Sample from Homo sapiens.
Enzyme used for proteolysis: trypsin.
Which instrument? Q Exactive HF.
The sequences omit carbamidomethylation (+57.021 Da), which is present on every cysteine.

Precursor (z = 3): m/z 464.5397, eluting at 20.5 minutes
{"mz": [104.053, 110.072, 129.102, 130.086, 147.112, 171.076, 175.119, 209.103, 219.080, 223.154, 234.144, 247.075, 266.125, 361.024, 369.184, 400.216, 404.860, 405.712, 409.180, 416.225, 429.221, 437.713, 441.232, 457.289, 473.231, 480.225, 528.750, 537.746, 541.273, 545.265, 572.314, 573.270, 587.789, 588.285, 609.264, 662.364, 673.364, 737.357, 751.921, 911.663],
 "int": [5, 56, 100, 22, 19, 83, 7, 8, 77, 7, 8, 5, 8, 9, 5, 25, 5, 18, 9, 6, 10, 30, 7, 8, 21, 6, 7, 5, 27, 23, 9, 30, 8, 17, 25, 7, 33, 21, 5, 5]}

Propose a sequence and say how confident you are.
1. DMAEAHKEAM(+15.99)SR - firm

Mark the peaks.
y1 at 175.119 | y3 at 409.180 | y4 at 480.225 | y5 at 609.264 | y6 at 737.357 | y6^2 at 369.184 | y7^2 at 437.713 | y8^2 at 473.231 | y9^2 at 537.746 | y10^2 at 573.270 | b2 at 247.075 | y4-64 at 416.225 | y5-64 at 545.265 | y6-64 at 673.364 | y7-64^2 at 405.712 | y8-64^2 at 441.232 | y9-18^2 at 528.750 | y10-64^2 at 541.273 | a2 at 219.080 | Imm-M at 104.053 | Imm-H at 110.072